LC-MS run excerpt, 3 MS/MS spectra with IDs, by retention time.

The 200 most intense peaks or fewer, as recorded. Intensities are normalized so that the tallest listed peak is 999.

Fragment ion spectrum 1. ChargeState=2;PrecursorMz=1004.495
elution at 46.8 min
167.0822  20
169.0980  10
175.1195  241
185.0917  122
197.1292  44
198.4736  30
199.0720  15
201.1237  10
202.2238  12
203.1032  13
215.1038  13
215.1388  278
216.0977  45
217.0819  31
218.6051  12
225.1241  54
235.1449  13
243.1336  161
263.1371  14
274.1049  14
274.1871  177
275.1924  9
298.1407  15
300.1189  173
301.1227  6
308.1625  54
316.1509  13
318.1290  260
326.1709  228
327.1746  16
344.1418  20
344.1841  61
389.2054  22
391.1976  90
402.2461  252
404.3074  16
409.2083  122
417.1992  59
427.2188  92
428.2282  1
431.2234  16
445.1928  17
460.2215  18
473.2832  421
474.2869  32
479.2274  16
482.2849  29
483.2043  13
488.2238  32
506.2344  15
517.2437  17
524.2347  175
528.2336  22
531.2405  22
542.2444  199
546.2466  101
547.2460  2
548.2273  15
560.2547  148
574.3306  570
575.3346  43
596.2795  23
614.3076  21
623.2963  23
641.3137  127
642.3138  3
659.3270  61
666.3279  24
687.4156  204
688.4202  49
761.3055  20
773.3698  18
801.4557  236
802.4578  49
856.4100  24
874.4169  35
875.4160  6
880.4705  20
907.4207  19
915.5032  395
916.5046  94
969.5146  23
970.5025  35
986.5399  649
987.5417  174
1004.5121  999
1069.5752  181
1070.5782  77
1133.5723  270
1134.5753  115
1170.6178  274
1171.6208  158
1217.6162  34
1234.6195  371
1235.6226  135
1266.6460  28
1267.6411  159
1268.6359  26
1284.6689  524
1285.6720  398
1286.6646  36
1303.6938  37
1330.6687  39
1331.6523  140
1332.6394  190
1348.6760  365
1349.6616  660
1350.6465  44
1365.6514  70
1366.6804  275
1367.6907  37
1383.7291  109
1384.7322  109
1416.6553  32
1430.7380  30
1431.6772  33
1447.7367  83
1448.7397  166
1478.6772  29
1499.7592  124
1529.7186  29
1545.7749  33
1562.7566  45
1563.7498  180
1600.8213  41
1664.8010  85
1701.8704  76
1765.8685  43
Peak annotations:
175.12	y1 +R
274.19	y2 +V
402.25	y3 +Q
473.28	y4 +A
574.33	y5 +T
687.42	y6 +L
801.46	y7 +N
915.50	y8 +N
986.54	y9 +A
1133.57	y10 +M[Oxidation]
1234.62	y11 +T
1348.68	y12 +N
1447.74	y13 +V
1562.76	y14 +D
243.13	b2 +EI
344.18	b3 +T
560.25	b5 +TD
659.33	b6 +V
773.37	b7 +N
874.42	b8 +T
969.51	y9-NH3
1069.58	y10-CH4SO
1170.62	y11-CH4SO
1284.67	y12-CH4SO
1330.67	y12-H2O
1331.65	y12-NH3
666.33	y12-NH3^2
1383.73	y13-CH4SO
225.12	b2-H2O
326.17	b3-H2O
427.22	b4-H2O
542.24	b5-H2O
641.31	b6-H2O
856.41	b8-H2O
215.14	a2
185.09	TT-H2O internal
199.07	TD-H2O internal
203.10	TT internal
215.10	DV internal
216.10	NT internal
217.08	TD internal
298.14	TDV-H2O internal
300.12	TTD-H2O internal
316.15	TDV internal
318.13	TTD internal
417.20	TTDV internal
275.19	y2 isotope
301.12	TTD-H2O internal isotope
327.17	b3-H2O isotope
474.29	y4 isotope
575.33	y5 isotope
642.31	b6-H2O isotope
688.42	y6 isotope
802.46	y7 isotope
875.42	b8 isotope
916.50	y8 isotope
987.54	y9 isotope
1070.58	y10-CH4SO isotope
1134.58	y10 isotope
1171.62	y11-CH4SO isotope
1235.62	y11 isotope
1285.67	y12-CH4SO isotope
1286.66	y12-CH4SO 2nd isotope
1384.73	y13-CH4SO isotope
1448.74	y13 isotope
1563.75	y14 isotope
What it could be: {"EITTDVNTM[Oxidation]ANNLTAQVR at M+1": 0.99}
Elemental formula: C81H139N25O32S
Taxon: Sordaria macrospora
Order not shown by the fragments: E1-I2

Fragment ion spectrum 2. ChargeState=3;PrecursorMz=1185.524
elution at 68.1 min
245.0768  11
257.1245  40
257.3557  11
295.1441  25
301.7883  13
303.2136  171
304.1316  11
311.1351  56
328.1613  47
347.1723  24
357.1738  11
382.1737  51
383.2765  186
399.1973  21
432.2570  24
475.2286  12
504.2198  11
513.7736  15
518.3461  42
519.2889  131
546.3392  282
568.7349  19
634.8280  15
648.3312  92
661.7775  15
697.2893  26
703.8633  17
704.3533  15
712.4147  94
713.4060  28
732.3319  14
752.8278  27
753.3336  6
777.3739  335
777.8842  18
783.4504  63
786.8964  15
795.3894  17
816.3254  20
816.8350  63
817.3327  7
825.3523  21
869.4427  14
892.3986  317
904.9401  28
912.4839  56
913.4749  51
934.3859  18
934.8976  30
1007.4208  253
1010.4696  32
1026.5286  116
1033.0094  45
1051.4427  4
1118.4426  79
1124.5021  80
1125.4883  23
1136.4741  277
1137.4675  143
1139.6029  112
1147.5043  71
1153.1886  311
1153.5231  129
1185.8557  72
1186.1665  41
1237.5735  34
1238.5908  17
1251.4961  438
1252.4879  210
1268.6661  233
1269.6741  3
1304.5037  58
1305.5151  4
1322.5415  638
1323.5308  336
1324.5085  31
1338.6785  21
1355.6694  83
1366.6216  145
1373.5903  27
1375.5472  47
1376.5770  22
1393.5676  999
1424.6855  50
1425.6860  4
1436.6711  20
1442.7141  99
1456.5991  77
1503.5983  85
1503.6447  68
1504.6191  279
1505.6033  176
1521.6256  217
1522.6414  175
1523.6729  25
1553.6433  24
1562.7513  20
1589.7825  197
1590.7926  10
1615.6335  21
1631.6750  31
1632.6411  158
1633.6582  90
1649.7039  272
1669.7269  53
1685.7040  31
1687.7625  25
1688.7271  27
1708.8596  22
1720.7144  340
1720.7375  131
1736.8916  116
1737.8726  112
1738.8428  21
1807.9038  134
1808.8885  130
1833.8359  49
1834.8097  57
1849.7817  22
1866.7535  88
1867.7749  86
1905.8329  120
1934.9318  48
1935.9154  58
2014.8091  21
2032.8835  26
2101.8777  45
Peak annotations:
303.21	y2 +KR
432.26	y3 +E
519.29	y4 +S
648.33	y5 +E
777.37	y6 +E
892.40	y7 +D
1007.42	y8 +D
504.22	y8^2
1136.47	y9 +E
568.73	y9^2
1251.50	y10 +D
1322.54	y11 +A
661.78	y11^2
1393.57	y12 +A
697.29	y12^2
1521.63	y13 +Q
1649.70	y14 +Q
825.35	y14^2
1720.71	y15 +A
934.39	y16^2 +F
2101.88	y18 +SF
1051.44	y18^2
1456.60	y25^2
383.28	b3 +LIR
546.34	b4 +Y
1010.47	b8
1124.50	b9 +N
1237.57	b10 +L
1366.62	b11 +E
1687.76	b14 +SSF
1834.81	b15 +F
1118.44	y9-H2O
1304.50	y11-H2O
1375.55	y12-H2O
1503.60	y13-H2O
1504.62	y13-NH3
1631.68	y14-H2O
1632.64	y14-NH3
816.33	y14-H2O^2
816.84	y14-NH3^2
1849.78	y16-H2O
712.41	b6-H3PO4
783.45	b7-H3PO4
912.48	b8-H3PO4
1026.53	b9-H3PO4
513.77	b9-H3PO4^2
1139.60	b10-H3PO4
1268.67	b11-H3PO4
634.83	b11-H3PO4^2
1355.67	b12-H3PO4
1436.67	b12-NH3
1442.71	b13-H3PO4
1523.67	b13-NH3
1589.78	b14-H3PO4
795.39	b14-H3PO4^2
1736.89	b15-H3PO4
1807.90	b16-H3PO4
1553.64	b27-NH3^2
518.35	a4
245.08	DE internal
257.12	QQ internal
295.14	FF internal
328.16	AQQ internal
347.17	FAQ internal
357.17	ENL internal
382.17	SFF internal
399.20	AQQA internal
475.23	FAQQ internal
817.33	y14-NH3^2 isotope
1137.47	y9 isotope
1269.67	b11-H3PO4 isotope
1305.52	y11-H2O isotope
1522.64	y13 isotope
1590.79	b14-H3PO4 isotope
1633.66	y14-NH3 isotope
What it could be: {"LIRYPS[Phospho]AENLESSFFAQQAADEDDEESEKR": 0.98}
Elemental formula: C148H225N40O60P
Taxon: Sordaria macrospora
Order not shown by the fragments: L1-R3, S6-E8, S13-F14, K29-R30

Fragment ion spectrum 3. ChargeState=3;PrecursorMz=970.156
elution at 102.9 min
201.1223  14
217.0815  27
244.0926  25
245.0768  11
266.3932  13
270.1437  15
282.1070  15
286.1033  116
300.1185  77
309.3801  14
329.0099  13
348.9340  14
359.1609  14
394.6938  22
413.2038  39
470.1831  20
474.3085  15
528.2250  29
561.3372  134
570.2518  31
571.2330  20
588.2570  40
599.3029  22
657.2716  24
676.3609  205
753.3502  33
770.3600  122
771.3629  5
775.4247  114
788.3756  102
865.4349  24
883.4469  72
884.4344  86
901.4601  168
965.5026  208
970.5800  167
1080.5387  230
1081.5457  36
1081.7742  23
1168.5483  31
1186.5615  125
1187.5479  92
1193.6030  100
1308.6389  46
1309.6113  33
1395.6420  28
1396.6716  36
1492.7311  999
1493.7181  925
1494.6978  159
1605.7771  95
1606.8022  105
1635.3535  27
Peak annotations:
474.31	y4
561.34	y5 +S
676.36	y6 +D
775.42	y7 +V
965.50	y8 +W[Trp->Kynurenin]
1080.54	y9 +D
1193.60	y10 +L
1308.64	y11 +D
1492.73	y13 +PS
1605.78	y14 +L
244.09	b2 +QD
588.26	b6
788.38	b8 +SL
901.46	b9 +L
470.18	b5-NH3
570.25	b6-H2O
571.23	b6-NH3
657.27	b7-H2O
770.36	b8-H2O
883.45	b9-H2O
884.43	b9-NH3
1186.56	b12-H2O
1187.55	b12-NH3
201.12	SL internal
217.08	DT internal
282.11	PSD-H2O internal
300.12	PSD internal
413.20	LPSD internal
528.23	PSDLD internal
771.36	b8-H2O isotope
1081.55	y9 isotope
What it could be: {"QDTAATSLLSESVLPSDLDW[Trp->Kynurenin]VDSSLVR": 0.90}
Elemental formula: C124H202N32O48
Taxon: Sordaria macrospora
Order not shown by the fragments: Q1-D2, T3-T6, S7-L8, S10-V13, P15-S16, S24-R27

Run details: The sample was sourced from Sordaria macrospora. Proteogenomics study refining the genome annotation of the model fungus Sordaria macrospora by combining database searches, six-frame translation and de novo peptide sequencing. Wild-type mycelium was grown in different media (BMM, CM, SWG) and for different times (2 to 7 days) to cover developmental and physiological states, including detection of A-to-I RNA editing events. Experimental condition: strain: R19027 (wild type); genotype: wild type; genome: PRJNA391581; material: mycelium; time: 7 days; medium: BMM liquid medium; method: trypsin digestion, pH 8. Protease: trypsin.